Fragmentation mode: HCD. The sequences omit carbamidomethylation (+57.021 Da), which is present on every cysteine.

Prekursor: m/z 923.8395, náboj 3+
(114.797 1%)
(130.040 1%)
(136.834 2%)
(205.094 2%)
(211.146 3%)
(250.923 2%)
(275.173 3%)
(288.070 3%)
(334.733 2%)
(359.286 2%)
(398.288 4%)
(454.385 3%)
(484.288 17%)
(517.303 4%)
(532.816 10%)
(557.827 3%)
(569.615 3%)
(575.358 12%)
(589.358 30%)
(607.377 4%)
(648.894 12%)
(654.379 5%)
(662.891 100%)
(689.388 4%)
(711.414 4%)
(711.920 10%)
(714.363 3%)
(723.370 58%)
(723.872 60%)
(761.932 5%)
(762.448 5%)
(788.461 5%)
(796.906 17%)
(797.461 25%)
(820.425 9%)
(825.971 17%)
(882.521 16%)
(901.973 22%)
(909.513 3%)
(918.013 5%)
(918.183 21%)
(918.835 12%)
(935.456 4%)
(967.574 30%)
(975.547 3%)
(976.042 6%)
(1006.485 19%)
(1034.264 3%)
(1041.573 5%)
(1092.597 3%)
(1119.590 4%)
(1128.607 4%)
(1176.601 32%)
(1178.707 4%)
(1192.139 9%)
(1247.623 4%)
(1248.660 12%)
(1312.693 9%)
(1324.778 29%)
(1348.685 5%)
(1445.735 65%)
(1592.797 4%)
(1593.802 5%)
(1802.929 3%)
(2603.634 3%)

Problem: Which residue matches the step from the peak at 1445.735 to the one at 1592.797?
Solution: Difference 147.062, in line with phenylalanine (F) (residue mass 147.068).

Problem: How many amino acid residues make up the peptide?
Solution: The peptide is 26 residues long.

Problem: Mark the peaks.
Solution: 275.17 y2 | 517.30 y4 | 689.39 y6 | 820.43 y7 | 935.46 y8 | 1006.49 y9 | 1119.59 y10 | 1176.60 y11 | 1247.62 y12 | 1348.69 y13 | 1445.74 y14 | 723.37 y14++ | 1592.80 y15 | 796.91 y15++ | 1802.93 y17 | 901.97 y17++ | 398.29 b3 | 967.57 b9 | 484.29 b9++ | 532.82 b10++ | 589.36 b11++ | 1324.78 b12 | 662.89 b12++ | 711.41 b13++ | 761.93 b14++ | 797.46 b15++ | 825.97 b16++ | 882.52 b17++ | 975.55 b19++ | 714.36 y14-H2O++ | 654.38 b12-NH3++ | 788.46 b15-H2O++ | 909.51 b18-NH3++ | 211.15 int(LP) | 723.87 y14++ M+1 | 976.04 b19++ M+1 | 1593.80 y15 M+1

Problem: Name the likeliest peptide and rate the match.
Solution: RKLPVSSAQPLFPTAGLADMTAELQK (prob. 0.99)